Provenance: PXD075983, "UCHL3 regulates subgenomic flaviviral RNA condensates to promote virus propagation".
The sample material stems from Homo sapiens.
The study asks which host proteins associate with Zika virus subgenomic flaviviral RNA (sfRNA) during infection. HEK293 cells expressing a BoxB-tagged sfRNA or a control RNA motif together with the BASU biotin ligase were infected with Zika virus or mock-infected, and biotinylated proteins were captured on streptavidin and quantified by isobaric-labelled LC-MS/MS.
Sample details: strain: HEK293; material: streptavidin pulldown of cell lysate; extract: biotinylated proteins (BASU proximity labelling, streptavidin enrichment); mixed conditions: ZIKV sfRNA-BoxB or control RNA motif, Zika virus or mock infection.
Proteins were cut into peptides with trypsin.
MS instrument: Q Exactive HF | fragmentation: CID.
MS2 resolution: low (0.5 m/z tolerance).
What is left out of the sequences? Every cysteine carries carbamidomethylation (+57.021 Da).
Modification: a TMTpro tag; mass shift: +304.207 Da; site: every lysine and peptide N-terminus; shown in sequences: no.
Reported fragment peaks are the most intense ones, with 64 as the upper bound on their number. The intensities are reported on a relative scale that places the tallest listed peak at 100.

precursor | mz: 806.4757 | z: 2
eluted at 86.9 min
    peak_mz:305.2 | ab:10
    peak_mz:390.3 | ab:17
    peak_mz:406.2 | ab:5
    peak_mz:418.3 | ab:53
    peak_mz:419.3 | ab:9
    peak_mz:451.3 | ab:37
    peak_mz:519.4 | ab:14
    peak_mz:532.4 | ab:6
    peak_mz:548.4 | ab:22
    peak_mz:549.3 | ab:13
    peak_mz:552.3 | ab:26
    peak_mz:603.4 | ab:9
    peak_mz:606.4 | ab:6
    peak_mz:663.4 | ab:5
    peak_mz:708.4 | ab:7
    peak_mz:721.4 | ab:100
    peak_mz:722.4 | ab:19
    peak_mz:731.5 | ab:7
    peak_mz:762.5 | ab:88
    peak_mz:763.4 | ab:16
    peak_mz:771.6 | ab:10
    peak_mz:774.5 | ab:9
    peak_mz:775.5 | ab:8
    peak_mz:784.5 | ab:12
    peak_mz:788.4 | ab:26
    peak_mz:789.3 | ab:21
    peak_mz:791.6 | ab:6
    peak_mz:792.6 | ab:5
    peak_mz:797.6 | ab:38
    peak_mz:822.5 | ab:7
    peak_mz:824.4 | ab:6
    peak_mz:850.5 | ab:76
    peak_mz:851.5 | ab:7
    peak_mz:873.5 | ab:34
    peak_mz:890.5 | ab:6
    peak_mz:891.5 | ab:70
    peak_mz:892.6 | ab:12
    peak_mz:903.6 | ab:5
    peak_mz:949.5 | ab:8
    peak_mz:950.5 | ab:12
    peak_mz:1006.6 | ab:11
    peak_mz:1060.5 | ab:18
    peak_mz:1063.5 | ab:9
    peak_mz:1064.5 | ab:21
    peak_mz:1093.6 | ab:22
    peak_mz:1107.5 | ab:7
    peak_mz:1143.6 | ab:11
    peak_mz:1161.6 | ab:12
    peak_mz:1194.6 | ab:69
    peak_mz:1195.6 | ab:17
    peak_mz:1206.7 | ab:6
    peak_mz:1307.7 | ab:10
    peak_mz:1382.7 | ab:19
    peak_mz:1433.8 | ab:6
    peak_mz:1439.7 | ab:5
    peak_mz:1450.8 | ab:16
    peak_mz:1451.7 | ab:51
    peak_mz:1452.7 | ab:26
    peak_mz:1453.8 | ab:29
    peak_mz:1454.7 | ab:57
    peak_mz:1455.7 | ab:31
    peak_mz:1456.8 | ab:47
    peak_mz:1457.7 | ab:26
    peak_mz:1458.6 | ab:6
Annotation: a1 at 390.3, b1 at 418.3, b1 13C at 419.3, y1 at 451.3, b2 at 519.4, y2 at 552.3, b3 at 606.4, b4 at 721.4, b4 13C at 722.4, y4 at 762.5, y4 13C at 763.4, prec-H2O²⁺ at 797.6, a5 at 822.5, b5 at 850.5, b5 13C at 851.5, y5 at 891.5, y5 13C at 892.6, y6 at 1006.6, b7 at 1060.5, y7 at 1093.6, b8-H2O at 1143.6, b8 at 1161.6, y8 at 1194.6, y8 13C at 1195.6
Top candidate: ITSDEPLTK (confidence 99%)
Chemical formula: C59[13C]14H124N12[15N]4O23
Precursor error: -0.5 ppm
Cleavages seen: 7 of 8
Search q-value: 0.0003
Species: Homo sapiens
Precursor neutral mass: 1610.937 Da